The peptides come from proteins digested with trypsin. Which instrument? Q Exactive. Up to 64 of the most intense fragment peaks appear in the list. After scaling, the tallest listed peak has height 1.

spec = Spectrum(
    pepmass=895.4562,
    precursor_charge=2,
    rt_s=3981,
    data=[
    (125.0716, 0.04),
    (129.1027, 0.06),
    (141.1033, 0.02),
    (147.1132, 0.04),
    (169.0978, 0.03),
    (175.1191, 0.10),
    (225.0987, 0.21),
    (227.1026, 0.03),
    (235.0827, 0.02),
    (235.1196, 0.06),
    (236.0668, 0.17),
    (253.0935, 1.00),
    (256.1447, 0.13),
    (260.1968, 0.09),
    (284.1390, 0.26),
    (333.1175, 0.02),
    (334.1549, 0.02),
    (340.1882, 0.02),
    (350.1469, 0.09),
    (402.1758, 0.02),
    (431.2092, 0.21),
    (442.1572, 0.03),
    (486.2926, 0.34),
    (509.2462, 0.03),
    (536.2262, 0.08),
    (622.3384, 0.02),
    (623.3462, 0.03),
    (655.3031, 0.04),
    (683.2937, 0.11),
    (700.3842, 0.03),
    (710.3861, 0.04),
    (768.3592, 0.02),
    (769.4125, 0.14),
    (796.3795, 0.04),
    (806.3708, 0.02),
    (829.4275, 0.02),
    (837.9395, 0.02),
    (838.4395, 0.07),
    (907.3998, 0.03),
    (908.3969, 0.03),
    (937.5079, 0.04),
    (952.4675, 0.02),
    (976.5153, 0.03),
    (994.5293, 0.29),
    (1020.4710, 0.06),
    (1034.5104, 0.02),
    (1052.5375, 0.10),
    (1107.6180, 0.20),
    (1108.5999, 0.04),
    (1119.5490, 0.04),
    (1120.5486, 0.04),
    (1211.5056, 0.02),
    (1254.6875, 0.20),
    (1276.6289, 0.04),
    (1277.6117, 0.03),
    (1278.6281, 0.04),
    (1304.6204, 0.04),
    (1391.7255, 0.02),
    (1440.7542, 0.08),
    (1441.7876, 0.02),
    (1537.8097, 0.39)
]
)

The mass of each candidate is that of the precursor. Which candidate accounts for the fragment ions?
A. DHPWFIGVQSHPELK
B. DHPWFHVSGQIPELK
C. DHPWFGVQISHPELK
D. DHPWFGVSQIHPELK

Candidate A. Tally of matched b and y ions: 21 for A, 14 for B, 16 for C and 15 for D.

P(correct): 0.99
Fragment matches: 147.1132 y1, 260.1968 y2, 486.2926 y4, 623.3462 y5, 710.3861 y6, 838.4395 y7, 937.5079 y8, 994.5293 y9, 1107.6180 y10, 1254.6875 y11, 1440.7542 y12, 1537.8097 y13, 769.4125 y13²⁺, 837.9395 y14²⁺, 253.0935 b2, 350.1469 b3, 536.2262 b4, 683.2937 b5, 796.3795 b6, 952.4675 b8, 1304.6204 b11, 129.1027 y1-H2O, 976.5153 y9-H2O, 829.4275 y14-NH3²⁺, 235.0827 b2-H2O, 225.0987 a2, 655.3031 a5, 1276.6289 a11, 227.1026 internal PE, 235.1196 internal HP, 256.1447 internal PW-CO, 284.1390 internal PW, 334.1549 internal WF, 340.1882 internal PEL, 431.2092 internal PWF, 700.3842 internal PWFIGV